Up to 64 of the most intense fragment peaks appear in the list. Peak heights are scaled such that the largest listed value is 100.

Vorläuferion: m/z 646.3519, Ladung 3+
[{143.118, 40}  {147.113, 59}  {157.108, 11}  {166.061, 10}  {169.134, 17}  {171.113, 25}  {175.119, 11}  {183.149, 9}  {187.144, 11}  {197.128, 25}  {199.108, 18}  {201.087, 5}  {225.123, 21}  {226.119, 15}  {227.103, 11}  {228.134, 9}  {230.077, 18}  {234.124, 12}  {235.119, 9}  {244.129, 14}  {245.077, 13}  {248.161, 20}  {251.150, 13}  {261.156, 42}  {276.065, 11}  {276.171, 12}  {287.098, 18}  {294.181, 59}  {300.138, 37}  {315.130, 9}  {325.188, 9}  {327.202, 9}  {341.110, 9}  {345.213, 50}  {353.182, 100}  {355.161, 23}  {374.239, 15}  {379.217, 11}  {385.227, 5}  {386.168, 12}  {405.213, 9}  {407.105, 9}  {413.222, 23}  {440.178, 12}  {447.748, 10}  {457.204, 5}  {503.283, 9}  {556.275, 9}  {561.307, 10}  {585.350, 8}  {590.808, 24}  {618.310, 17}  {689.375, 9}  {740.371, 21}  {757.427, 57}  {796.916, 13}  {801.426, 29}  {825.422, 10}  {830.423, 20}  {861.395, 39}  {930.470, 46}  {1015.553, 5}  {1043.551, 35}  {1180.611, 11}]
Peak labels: 147.11 y1 | 175.12 b3-H2O^2+ | 248.16 y2 | 300.14 int PVC | 327.20 y3-H2O | 345.21 y3 | 379.22 y7^2+ | 413.22 int PVCL | 447.75 y8^2+ | 561.31 y5 | 585.35 b5 | 590.81 b10^2+ | 740.37 b13^2+ | 757.43 y7 | 796.92 b14^2+ | 801.43 b7 | 930.47 b8 | 1015.55 a9 | 1043.55 b9 | 1180.61 b10
Peptide candidates: {"RPIAFTDEIHPVCLPTK": "99%"}
PTMs: none
Chemical formula: C88H141N23O24S
Theoretical neutral mass: 1936.0241 Da
Share of listed intensity explained: 39%
Observed mass: 1936.034 Da
Order not shown by the fragments: R1-F5, T6-D7, P11-V12

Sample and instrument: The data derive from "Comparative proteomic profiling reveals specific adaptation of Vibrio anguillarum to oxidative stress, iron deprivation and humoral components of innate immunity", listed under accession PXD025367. Cultures in LB with 2% salt (LBs20) at 25°C harvested at several OD600 values or grown in M9va with salmon serum; pellet and secretome separated, bead homogenization, TCA precipitation, trypsin digestion, nanoLC-MS/MS on Ultimate 3000 with Q Exactive. The sample: organism: Vibrio anguillarum. The peptides come from proteins digested with trypsin. Fragmentation by HCD; spectra measured on Q Exactive.